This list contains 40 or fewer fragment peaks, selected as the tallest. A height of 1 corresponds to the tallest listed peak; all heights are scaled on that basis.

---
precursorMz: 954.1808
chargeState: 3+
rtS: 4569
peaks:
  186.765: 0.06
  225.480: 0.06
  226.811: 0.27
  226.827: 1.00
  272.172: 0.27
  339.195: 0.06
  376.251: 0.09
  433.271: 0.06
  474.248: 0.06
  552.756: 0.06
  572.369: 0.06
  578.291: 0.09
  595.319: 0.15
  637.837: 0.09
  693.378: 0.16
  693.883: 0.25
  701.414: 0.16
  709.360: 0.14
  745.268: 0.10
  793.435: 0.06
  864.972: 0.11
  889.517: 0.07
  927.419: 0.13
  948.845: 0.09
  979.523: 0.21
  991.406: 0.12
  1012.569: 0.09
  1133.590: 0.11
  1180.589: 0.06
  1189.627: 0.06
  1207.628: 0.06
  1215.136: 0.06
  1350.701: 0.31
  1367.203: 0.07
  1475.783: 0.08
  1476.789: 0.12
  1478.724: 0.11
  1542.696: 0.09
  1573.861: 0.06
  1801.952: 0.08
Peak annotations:
  272.172 y2
  595.319 y5
  709.360 y6
  1133.590 y10
  1475.783 y14
  433.271 b1
  693.378 b9^2
  793.435 b11^2
  578.291 y5-NH3
  693.883 b9^2 iso1
  1476.789 y14 iso1
Potential peptides: {"[+304.2071]-QVAWDRPLDLSAAPVVENPPEPR": "strong, 90%"}
Modifications: a TMTpro tag on the N-terminus
Precursor error: +0.1 ppm
Intensity explained: 28%
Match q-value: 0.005
Order not fixed by the main ion series: V2-D9, L10-S11, P14-E17, P19-E21, P22-R23

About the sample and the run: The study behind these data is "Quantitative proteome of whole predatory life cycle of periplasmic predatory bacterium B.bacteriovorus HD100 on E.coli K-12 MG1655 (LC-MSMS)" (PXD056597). Biological source: Bdellovibrio bacteriovorus HD100. Sample details: strain: HD100 and K-12 MG1655; material: cell pellet; genotype: wild type; medium: Ca/HEPES buffer. The digest was prepared with trypsin. Acquisition instrument: Orbitrap Fusion Lumos.